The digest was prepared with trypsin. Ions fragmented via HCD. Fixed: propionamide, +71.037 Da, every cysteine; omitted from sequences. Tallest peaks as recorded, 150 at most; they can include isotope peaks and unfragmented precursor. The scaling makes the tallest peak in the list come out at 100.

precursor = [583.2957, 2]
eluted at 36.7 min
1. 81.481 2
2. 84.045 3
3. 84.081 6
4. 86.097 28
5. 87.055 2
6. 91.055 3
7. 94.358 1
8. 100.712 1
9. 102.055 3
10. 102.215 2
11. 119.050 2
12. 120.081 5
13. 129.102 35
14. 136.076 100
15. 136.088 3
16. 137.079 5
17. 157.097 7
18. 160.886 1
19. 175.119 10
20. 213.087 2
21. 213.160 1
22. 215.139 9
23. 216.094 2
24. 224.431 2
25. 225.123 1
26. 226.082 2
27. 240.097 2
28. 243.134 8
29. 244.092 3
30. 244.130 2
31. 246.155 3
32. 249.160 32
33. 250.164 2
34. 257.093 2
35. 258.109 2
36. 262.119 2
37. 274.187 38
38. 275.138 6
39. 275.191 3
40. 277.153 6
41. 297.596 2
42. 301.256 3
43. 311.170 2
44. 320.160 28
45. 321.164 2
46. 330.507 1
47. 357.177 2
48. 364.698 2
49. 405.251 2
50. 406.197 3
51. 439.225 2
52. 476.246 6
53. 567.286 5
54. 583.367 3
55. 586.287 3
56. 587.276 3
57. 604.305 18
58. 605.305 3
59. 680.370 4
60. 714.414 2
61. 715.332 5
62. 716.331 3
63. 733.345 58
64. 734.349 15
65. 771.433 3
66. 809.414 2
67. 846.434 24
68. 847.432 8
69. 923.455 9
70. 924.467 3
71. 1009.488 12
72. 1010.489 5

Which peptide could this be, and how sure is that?
GVYIEQSDVR (confidence 99%)

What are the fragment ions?
84.05 [E-H2O immonium] | 86.10 [L/I immonium] | 102.06 [E immonium] | 129.10 [a2] | 136.08 [Y immonium] | 137.08 [Y immonium M+1] | 157.10 [b2] | 175.12 [y1] | 215.14 [int IE-CO] | 225.12 [int IE-H2O] | 240.10 [int EQ-H2O] | 243.13 [int IE] | 249.16 [int YI-CO] | 250.16 [int YI-CO M+1] | 258.11 [int EQ] | 274.19 [y2] | 275.19 [y2 M+1] | 277.15 [int YI] | 320.16 [b3] | 321.16 [b3 M+1] | 406.20 [int YIE] | 476.25 [y4] | 587.28 [y5-NH3] | 604.31 [y5] | 605.31 [y5 M+1] | 715.33 [y6-H2O] | 716.33 [y6-H2O M+1] | 733.35 [y6] | 734.35 [y6 M+1] | 846.43 [y7] | 847.43 [y7 M+1] | 1009.49 [y8] | 1010.49 [y8 M+1]

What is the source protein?
Mg-protoporphyrin IX chelatase (PANT1444_LOCUS14427, A0A7S0EX97, Phaeocystis antarctica), residues 485 to 494.

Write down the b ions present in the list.
b2 and b3.